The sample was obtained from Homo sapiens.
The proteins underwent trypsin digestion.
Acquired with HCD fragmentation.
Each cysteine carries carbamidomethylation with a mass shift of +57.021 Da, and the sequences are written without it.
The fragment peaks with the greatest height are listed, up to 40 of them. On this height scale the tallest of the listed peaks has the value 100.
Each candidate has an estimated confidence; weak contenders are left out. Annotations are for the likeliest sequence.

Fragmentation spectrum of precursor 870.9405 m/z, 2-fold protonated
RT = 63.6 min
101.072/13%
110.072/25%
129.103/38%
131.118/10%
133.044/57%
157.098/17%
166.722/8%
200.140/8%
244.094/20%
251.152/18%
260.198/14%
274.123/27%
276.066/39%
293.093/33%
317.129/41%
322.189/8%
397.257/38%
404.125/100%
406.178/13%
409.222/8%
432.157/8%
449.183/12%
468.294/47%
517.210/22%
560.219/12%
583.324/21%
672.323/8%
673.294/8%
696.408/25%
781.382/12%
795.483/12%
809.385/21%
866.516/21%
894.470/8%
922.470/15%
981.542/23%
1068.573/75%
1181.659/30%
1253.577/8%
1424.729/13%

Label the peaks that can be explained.
101.072: immonium Q
110.072: immonium H
129.103: a1
133.044: immonium C(cam)
157.098: b1
244.094: internal DQ
251.152: internal HL
260.198: y2
276.066: internal CD
317.129: b2
322.189: internal AHL
397.257: y3
404.125: internal CDQ
432.157: b3
468.294: y4
517.210: internal CDQI
560.219: b4
583.324: y5
673.294: b5
696.408: y6
795.483: y7
866.516: y8
981.542: y9
1068.573: y10
1181.659: y11

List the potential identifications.
[Carbamyl]-ICDQISDAVLDAHLK (confidence 99%)

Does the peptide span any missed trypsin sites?
Missed cleavages: none.

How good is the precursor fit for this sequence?
The deviation from the calculated m/z of 870.9329 is +8.7 ppm.

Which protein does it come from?
S-adenosylmethionine synthase isoform type-1 (MAT1A, Q00266), residues 33 to 47.

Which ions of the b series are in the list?
b1, b2, b3, b4 and b5.